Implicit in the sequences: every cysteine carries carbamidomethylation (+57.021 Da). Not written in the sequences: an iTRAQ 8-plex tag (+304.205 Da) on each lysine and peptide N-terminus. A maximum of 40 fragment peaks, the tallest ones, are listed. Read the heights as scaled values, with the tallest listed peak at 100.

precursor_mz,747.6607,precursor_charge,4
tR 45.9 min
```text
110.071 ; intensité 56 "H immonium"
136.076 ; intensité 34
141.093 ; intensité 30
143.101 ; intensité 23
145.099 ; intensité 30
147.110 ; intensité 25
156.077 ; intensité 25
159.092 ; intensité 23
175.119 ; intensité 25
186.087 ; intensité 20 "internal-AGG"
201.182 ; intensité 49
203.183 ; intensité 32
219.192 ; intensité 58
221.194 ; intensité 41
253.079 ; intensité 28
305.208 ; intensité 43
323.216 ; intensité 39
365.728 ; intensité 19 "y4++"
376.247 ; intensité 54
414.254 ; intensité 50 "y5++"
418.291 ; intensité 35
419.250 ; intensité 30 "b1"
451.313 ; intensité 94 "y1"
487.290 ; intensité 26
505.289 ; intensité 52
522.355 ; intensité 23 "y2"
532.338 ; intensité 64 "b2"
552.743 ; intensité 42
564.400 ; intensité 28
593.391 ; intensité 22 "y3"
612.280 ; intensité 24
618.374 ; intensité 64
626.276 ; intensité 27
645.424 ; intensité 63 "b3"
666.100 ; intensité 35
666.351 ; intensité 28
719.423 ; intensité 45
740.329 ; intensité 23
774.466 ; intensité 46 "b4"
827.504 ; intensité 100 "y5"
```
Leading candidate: NLIEGQSDAGGLDIGSVMVPHAAK
Conf.: good, 90%
Mass error: +4.3 ppm | Intensity explained: 37% | Bond coverage: 9 of 23 | Observed mass: 2986.614 Da

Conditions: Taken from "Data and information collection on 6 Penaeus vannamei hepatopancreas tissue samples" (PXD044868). Species sampled: Penaeus vannamei. Sample details: material: hepatopancreas; treatment: white spot syndrome virus infection; time: 12 h post infection. The peptides result from digestion with trypsin. For these measurements the instrument was Q Exactive HF.